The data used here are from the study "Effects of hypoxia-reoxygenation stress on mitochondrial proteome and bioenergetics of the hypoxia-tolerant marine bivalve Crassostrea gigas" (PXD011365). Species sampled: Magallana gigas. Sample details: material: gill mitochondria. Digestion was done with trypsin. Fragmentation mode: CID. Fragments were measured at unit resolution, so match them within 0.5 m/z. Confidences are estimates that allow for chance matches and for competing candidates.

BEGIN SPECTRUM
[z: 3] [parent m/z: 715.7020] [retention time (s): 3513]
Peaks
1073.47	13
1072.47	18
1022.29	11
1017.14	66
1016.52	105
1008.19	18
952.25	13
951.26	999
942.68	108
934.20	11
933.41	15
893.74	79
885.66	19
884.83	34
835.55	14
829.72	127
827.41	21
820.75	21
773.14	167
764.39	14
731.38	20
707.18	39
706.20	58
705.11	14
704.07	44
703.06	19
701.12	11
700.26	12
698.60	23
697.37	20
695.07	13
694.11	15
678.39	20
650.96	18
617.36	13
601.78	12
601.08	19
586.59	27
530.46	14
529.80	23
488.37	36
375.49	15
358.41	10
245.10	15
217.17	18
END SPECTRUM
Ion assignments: y6 (731.38), y9^2 (529.80), y10^2 (586.59), y13^2 (773.14), y15^2 (893.74), y16^2 (951.26), y17^2 (1016.52), b16^2 (942.68), b7-H2O (827.41), y14^2 or b14^2 (829.72)
Candidates: {"IMDQLDEEIAQKNEIISR": "almost certain, 99%"}
Modifications: none; Chemical formula: C90H153N25O33S; Calculated monoisotopic mass: 2144.0783 Da; Bonds covered: 8 of 17; Precursor neutral mass: 2144.084 Da; Stretches of unproven order: Q4-L5, D6-E8, A10-K12, N13-I16, S17-R18